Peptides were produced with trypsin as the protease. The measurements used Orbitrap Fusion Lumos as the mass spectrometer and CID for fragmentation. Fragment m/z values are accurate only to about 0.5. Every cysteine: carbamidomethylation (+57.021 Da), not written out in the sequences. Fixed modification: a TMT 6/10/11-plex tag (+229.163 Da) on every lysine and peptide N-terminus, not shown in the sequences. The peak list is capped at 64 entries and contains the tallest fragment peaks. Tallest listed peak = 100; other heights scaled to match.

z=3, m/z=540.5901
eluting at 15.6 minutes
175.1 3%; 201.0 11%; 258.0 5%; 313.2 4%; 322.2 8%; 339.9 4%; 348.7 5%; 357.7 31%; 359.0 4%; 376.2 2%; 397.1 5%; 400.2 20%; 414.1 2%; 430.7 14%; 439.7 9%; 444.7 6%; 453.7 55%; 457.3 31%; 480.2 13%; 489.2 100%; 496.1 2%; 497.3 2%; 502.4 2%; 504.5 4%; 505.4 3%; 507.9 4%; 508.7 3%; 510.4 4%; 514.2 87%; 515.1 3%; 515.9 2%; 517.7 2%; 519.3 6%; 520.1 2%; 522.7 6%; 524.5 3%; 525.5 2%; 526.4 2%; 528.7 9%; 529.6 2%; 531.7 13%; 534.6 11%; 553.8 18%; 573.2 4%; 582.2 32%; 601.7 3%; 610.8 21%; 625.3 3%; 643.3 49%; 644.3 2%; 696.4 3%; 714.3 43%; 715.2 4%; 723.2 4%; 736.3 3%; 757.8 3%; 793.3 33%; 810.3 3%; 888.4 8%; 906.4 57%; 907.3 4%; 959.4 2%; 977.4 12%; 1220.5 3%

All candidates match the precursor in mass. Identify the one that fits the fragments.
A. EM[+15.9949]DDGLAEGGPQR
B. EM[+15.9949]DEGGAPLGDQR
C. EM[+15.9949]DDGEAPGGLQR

Pick A, EM[+15.9949]DDGLAEGGPQR.

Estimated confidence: secure, 99%
Peak assignments: y1 (175.1) | y3++ (201.0) | y6-H2O++ (313.2) | y6++ (322.2) | y7-H2O++ (348.7) | y7++ (357.7) | y3 (400.2) | b6-H2O++ (444.7) | b6++ (453.7) | y4 (457.3) | b7-H2O++ (480.2) | b7++ (489.2) | y5-NH3 (497.3) | y5 (514.2) | y5 isotope (515.1) | precursor-H2O+++ (534.6) | b8++ (553.8) | b9++ (582.2) | b10-H2O++ (601.7) | b10++ (610.8) | y6-H2O (625.3) | y6 (643.3) | y6 isotope (644.3) | y7-H2O (696.4) | y7 (714.3) | y7 isotope (715.2) | b12++ (723.2) | b4 (736.3) | b5 (793.3) | b6-H2O (888.4) | b6 (906.4) | b6 isotope (907.3) | b7-H2O (959.4) | b7 (977.4) | b10 (1220.5)